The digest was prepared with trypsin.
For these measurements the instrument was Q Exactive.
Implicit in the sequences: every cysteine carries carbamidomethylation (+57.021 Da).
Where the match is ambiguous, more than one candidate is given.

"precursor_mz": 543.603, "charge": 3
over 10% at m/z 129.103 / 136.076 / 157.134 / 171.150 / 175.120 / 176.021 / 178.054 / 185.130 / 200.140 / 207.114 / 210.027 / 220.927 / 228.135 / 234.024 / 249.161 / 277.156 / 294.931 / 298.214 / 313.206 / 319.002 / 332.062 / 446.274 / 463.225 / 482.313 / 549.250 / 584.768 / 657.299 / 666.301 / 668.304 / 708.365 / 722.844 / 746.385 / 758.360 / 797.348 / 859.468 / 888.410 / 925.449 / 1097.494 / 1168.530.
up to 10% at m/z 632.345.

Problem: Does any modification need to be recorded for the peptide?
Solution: None to report.

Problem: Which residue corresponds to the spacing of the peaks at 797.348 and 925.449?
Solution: Here the gap is 128.101, a match for lysine (K) with its residue mass of 128.095.

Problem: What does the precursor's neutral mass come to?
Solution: The neutral mass is 1627.787 Da, from (m/z − 1.00728) × 3.

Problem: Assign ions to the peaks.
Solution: y1 (175.12) | y6 (668.30) | y7 (797.35) | y8 (925.45) | y8++ (463.23) | y10 (1097.49) | y10++ (549.25) | y11 (1168.53) | y11++ (584.77) | y12++ (666.30) | y13++ (722.84) | y14++ (758.36) | b2 (185.13) | b3 (298.21) | y12-H2O++ (657.30) | a2 (157.13) | int LY-CO (249.16) | int LY (277.16) | Imm-Y (136.08)

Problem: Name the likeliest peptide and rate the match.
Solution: LALYAGDKEGSGYER - almost certain
Apparently also in the isolation window: NIINADSIAR, charge 2, m/z 543.80; its peaks: b2 (228.14) | y4 (446.27) | y6 (632.35) | y7 (746.39) | y8 (859.47)